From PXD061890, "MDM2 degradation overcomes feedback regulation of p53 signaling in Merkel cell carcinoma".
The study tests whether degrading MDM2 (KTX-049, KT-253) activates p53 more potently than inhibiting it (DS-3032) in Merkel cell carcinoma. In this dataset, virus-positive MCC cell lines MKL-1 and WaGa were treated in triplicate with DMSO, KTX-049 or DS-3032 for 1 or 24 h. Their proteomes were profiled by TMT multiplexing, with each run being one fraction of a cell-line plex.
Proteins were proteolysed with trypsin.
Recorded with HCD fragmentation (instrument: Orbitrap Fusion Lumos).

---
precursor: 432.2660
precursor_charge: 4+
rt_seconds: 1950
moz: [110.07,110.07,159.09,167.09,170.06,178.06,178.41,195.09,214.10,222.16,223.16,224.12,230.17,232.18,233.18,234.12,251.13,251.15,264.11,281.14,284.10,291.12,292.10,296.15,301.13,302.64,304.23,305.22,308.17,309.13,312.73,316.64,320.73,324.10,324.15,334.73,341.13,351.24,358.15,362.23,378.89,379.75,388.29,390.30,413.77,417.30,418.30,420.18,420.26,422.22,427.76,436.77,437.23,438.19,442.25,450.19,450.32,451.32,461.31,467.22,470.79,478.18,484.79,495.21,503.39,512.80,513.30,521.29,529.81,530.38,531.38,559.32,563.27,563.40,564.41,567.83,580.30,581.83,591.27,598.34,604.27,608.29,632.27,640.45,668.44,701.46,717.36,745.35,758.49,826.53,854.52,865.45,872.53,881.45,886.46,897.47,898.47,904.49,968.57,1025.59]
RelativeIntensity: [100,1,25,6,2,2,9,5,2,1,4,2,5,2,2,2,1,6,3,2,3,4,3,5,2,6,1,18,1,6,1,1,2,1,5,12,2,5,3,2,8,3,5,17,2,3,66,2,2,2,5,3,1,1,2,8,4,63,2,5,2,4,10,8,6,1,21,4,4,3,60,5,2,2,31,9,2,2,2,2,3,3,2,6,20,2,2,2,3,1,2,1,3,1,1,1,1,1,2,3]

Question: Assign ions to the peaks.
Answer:
110.07  imm(H)
159.09  imm(W)
167.09  internal-GH-CO
195.09  internal-GH
223.16  internal-LH-CO
251.15  internal-LH
296.15  internal-HW-CO
301.13  internal-WN
305.22  cleaved tag
308.17  internal-GHL
309.13  internal-NGH
324.15  internal-HW
334.73  b3²⁺
351.24  y3²⁺
358.15  internal-WNG
379.75  y4²⁺
390.30  a1
418.30  b1
422.22  internal-NGHL
427.76  b4²⁺
436.77  y5²⁺
437.23  internal-LHW
438.19  internal-HWN
451.32  y1
484.79  b5²⁺
495.21  internal-HWNG
503.39  a2
513.30  b6²⁺
521.29  y6-NH3²⁺
529.81  y6²⁺
531.38  b2
564.41  y2
581.83  b7²⁺
598.34  y7²⁺
640.45  a3
668.44  b3
701.46  y3
758.49  y4
826.53  a4
854.52  b4
872.53  y5
968.57  b5
1025.59  b6

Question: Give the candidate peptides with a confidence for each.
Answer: [TMTpro]-LLHWNGHLK[TMTpro]
Confidence: 0.99